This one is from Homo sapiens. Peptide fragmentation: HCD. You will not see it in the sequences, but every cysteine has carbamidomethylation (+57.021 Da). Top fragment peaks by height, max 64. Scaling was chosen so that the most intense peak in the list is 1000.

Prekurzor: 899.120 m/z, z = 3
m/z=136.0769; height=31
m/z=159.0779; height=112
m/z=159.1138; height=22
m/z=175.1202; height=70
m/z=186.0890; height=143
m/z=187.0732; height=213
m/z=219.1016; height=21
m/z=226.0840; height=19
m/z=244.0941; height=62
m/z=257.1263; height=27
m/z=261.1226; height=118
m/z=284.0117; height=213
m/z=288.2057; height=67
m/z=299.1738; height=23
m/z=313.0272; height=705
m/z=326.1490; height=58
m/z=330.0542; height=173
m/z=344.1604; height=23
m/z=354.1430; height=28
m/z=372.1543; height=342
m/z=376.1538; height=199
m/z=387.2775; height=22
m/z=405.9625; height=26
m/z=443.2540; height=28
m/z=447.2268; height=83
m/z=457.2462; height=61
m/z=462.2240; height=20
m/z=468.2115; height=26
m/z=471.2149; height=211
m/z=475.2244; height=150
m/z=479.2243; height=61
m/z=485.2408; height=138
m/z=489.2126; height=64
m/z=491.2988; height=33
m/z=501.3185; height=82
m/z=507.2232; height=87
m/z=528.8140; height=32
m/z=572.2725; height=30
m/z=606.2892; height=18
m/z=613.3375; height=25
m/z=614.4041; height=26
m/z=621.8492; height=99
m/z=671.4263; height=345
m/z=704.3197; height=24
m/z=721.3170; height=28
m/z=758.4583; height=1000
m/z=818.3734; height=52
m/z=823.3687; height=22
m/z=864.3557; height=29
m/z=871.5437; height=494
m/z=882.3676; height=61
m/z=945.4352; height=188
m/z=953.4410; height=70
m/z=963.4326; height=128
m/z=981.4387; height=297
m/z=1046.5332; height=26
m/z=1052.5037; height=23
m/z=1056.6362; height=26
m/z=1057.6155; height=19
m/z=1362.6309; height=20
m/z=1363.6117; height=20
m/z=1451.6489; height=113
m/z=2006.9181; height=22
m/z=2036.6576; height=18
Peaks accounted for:
y1	175.12
y2	288.21
y3	387.28
y4	501.32
y5	614.40
y6	671.43
y7	758.46
y8	871.54
y10 2+	528.81
y12 2+	621.85
y9-H2O 2+	491.30
y12-NH3 2+	613.34
internal DAG	244.09
internal AGQ	257.13
internal GQI	299.17
internal DAGQ	372.15
imm. Y	136.08
Rank 1: [+43.0058]-AYFNDSQRQATKDAGQISGLNVLR (90%)
Formula: C114H183N37O39 | Calculated monoisotopic mass: 2694.3474 Da | Bond coverage: 10 of 23 | Source protein: Stress-70 protein, mitochondrial (HSPA9, P38646) | Residues: 195-218 | Residues the ladder does not order: A1-K12, D13-A14, G15-Q16